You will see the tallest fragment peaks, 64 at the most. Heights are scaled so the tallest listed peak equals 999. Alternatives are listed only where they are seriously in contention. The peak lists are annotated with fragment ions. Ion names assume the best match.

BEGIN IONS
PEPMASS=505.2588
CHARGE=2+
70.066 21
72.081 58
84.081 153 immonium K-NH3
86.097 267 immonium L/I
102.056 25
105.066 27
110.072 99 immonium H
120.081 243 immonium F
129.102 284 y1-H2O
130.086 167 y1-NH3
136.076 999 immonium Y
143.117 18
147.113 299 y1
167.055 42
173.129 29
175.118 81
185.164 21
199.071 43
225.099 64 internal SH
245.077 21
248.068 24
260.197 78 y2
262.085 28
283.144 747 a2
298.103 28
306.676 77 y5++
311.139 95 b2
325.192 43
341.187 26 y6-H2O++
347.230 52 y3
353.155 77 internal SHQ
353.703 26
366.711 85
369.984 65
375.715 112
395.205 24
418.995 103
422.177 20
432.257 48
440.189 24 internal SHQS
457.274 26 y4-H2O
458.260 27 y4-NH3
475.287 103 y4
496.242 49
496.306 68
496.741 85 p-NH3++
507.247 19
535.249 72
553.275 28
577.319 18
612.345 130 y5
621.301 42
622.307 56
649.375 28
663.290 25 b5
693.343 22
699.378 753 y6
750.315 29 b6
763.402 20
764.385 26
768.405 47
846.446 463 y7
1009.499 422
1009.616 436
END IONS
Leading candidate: YFSHQSLK (confidence 0.99)
Molecular formula: C47H68N12O13 | Monoisotopic mass: 1008.5029 Da | Bond coverage: 7 of 7 | Measured neutral mass: 1008.503 Da | Residues whose order the peaks leave open: none

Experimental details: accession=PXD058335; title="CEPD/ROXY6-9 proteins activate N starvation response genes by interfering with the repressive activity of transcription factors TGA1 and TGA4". Origin (species): Arabidopsis thaliana. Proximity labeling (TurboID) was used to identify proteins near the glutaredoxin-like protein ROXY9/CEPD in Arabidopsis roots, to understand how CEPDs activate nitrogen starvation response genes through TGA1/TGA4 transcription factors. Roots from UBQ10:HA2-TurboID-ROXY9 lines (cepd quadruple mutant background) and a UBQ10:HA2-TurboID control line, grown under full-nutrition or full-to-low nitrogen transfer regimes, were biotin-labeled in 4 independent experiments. Recorded for this sample: strain: Col-0; material: root; treatment: biotin 150 µM, 1 h; extract: streptavidin pull-down of biotinylated proteins. The sample was digested using trypsin. Data acquired on Q Exactive HF. The peak lists were processed by MaxQuant, which moves fragments of known charge to their 1+ m/z.